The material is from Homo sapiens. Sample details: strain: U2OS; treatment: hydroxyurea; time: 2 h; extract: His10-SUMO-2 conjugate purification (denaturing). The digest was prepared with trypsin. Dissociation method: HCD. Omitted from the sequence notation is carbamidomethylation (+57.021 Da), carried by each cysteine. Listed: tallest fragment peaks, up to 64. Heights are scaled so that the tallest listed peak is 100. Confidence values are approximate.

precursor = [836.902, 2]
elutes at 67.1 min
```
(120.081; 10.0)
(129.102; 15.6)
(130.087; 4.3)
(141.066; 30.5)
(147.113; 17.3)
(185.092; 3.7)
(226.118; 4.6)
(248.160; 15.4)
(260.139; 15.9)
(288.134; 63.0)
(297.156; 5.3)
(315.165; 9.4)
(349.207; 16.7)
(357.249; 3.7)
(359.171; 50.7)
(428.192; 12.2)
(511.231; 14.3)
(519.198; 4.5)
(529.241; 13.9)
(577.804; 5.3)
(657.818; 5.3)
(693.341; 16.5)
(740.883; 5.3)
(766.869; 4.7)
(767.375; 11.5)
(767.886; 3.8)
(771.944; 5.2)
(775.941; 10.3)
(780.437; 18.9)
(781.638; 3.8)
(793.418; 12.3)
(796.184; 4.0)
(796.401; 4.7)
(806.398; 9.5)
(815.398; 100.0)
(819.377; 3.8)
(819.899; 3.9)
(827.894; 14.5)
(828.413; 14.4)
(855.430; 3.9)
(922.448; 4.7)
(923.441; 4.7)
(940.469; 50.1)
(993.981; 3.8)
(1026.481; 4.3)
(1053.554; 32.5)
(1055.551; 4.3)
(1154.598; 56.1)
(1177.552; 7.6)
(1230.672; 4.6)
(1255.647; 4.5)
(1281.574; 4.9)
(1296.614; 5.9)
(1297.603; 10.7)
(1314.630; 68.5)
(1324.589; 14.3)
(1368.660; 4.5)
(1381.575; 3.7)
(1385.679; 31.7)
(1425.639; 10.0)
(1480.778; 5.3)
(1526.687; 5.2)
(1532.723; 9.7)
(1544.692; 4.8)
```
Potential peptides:
* [Carbamyl]-PFACTICGRAFTTK (0.99)
PTMs: carbamylation on the N-terminus; Theoretical neutral mass: 1671.7861 Da; Bond coverage: 10 of 13; Source protein: Sal-like protein 1 (SALL1, Q9NSC2); Measured neutral mass: 1671.789 Da; Order taken from the database: G8-F11
Explained peaks: 147.113 (y1) | 248.160 (y2) | 349.207 (y3) | 780.437 (y7) | 940.469 (y8) | 1053.554 (y9) | 1154.598 (y10) | 577.804 (y10^2+) | 1314.630 (y11) | 657.818 (y11^2+) | 1385.679 (y12) | 693.341 (y12^2+) | 1532.723 (y13) | 766.869 (y13^2+) | 141.066 (b1) | 288.134 (b2) | 359.171 (b3) | 519.198 (b4) | 1324.589 (b11) | 1425.639 (b12) | 1526.687 (b13) | 129.102 (y1-H2O) | 130.087 (y1-NH3) | 922.448 (y8-H2O) | 923.441 (y8-NH3) | 1296.614 (y11-H2O) | 1297.603 (y11-NH3) | 260.139 (a2) | 827.894 (prec-H2O^2+) | 120.081 (imm F)